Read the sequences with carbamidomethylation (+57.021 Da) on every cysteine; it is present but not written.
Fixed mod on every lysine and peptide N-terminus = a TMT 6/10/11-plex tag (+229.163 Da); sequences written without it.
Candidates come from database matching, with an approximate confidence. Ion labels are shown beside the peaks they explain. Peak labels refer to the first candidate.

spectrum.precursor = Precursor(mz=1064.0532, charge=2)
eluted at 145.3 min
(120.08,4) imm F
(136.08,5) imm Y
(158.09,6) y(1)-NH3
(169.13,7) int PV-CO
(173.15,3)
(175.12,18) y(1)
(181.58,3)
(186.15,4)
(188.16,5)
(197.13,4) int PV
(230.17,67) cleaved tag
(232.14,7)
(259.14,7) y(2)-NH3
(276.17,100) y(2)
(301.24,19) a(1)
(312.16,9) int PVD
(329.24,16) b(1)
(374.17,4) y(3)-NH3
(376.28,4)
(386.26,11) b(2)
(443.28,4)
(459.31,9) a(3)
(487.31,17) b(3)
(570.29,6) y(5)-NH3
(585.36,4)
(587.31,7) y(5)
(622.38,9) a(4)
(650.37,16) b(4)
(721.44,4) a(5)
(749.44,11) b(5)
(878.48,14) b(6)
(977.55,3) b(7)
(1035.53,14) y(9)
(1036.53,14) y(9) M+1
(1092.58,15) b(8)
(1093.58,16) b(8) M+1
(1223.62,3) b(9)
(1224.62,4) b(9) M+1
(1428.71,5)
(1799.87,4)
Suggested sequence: VGTYVEVDMFGLPVDTR
Estimated confidence: confident, 99%
Could also be: none close
Molecular formula: C93[13C]4H152N21[15N]O29S
Theoretical neutral mass: 2126.0921 Da
Error: -0.1 ppm
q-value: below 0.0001
Neutral mass: 2126.092 Da

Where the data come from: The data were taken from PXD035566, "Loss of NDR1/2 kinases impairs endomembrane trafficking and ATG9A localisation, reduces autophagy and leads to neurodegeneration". The material is from Mus musculus. Hippocampus lysis, trypsin digestion, TMT 10-plex labelling, pooling, C18 cleanup, sequential TiO2/Fe-NTA phosphoenrichment (flow-through for total proteome), high-pH reversed-phase fractionation; DDA on Orbitrap Eclipse with HCD MS2 or SPS MS3. Sample conditions: strain: C57BL/6J background; material: hippocampus; time: postnatal day 20; extract: total proteome (phospho-enrichment flow-through), high-pH reversed-phase fraction; tmt mix: 5 control and 5 Ndr1/2 double knockout hippocampi; fraction: high-pH fraction 4. Protease used: trypsin. Recorded with HCD fragmentation (instrument: Orbitrap Eclipse).